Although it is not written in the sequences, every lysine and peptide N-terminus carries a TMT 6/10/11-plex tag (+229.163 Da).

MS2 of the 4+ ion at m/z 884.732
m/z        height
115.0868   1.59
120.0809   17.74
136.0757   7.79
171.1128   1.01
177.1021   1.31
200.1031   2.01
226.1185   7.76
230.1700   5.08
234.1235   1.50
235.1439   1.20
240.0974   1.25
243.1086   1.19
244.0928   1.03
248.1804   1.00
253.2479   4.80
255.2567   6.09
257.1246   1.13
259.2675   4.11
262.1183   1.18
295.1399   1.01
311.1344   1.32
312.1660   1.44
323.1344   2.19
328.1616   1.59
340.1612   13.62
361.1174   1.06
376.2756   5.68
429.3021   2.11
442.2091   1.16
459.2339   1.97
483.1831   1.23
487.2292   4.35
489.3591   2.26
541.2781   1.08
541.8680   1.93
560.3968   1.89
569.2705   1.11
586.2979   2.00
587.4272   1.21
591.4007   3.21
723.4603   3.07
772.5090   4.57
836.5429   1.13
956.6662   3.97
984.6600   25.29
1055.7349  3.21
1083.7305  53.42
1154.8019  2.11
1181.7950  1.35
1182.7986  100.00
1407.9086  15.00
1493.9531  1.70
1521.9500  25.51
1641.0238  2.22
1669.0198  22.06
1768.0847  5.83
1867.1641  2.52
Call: KGQLVVVPQNFVVAEQAGEEEGLEYVVF (confidence 90%)
Modified residues: only the fixed ones
Molecular formula: C157[13C]8H257N35[15N]2O48
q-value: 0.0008
Peptide ends: one end was not made by the enzyme
Order taken from the database: G2-Q3, L4-V5, P8-Q9, A14-F28
Peak identities:
b1	587.4272
b3	772.5090
b5	984.6600
b6	1083.7305
b7	1182.7986
b9	1407.9086
b10	1521.9500
b11	1669.0198
b12	1768.0847
b13	1867.1641
a5	956.6662
a6	1055.7349
a7	1154.8019
a10	1493.9531
a11	1641.0238
int. VA	171.1128
int. QA	200.1031
int. PQ	226.1185
int. NF-CO	234.1235
int. QN	243.1086
int. QAG	257.1246
int. NF	262.1183
int. PQN	340.1612
int. PQNF	487.2292
int. PQNFV	586.2979
Imm-F	120.0809
Imm-Y	136.0757
cleaved tag	230.1700

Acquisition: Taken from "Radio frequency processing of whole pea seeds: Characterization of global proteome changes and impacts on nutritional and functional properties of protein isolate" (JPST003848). Species: Lathyrus oleraceus subsp. oleraceus. Conditions of this sample: material: seed protein isolate. Enzyme: trypsin. Instrument used: Q Exactive.